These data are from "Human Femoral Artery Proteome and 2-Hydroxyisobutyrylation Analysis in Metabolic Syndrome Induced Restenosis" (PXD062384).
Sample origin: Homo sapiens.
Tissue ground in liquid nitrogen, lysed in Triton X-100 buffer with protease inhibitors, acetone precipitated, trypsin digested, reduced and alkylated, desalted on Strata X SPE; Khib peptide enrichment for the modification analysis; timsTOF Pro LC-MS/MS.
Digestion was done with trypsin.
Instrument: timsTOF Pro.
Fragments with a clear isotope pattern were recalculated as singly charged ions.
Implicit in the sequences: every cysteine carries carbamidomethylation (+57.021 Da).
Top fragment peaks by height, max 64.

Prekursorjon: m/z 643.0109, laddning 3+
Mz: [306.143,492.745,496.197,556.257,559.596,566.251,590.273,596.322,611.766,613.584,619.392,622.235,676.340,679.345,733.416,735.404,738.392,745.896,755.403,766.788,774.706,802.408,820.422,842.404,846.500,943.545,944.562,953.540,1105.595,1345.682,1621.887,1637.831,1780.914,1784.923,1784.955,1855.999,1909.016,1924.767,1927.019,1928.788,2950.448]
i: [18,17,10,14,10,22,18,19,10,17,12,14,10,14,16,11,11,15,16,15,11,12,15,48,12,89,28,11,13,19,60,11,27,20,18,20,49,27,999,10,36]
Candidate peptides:
1) AAYLQETGKPLDETLKK plus a sodium ion in place of a proton (+21.982 Da), site not determined 40%
Observed mass: 1926.011 Da
Peak identities: 733.416 y6; 846.500 y7; 943.545 y8; 1621.887 y14; 1784.955 y15; 1855.999 y16; 306.143 b3; 492.745 b9++; 1780.914 b16; 745.896 y13-H2O++; 1927.019 parent